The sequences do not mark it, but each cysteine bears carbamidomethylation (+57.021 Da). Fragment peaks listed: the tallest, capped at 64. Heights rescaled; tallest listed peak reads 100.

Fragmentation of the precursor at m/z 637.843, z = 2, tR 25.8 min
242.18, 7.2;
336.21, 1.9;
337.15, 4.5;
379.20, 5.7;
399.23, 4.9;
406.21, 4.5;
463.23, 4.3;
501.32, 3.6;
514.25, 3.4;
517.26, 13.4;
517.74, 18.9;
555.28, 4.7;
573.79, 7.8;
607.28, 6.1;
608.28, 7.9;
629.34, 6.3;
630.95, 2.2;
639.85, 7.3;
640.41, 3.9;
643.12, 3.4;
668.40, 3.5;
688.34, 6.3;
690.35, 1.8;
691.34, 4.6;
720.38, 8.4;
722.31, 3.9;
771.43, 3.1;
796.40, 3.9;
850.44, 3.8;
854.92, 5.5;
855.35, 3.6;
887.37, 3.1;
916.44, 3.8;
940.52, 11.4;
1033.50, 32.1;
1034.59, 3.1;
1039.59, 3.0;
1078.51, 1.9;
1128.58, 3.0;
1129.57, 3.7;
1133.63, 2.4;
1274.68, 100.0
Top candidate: KLPSEISGGMQK (99%)
Monoisotopic mass: 1273.6700 Da
Share of listed intensity explained: 60%
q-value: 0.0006
Neutral mass: 1273.671 Da
Peak identities: {"prec": 1274.68, "y10": 1033.50, "y10^2": 517.26, "y7": 720.38, "y11^2": 573.79, "b2": 242.18, "y6": 607.28, "y3": 406.21, "y4": 463.23, "a6": 640.41, "y11-NH3": 1129.57, "b6": 668.40, "int. PSEIS": 514.25, "b11": 1128.58}

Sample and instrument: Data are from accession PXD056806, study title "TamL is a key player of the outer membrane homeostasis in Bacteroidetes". Species sampled: Flavobacterium johnsoniae. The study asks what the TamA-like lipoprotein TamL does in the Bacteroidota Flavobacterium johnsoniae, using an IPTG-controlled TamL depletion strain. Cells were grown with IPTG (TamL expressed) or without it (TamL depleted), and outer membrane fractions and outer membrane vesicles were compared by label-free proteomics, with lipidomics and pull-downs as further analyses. Experimental condition: medium: CYE medium. Digestion enzyme: trypsin. Mass spectrometer: timsTOF Pro.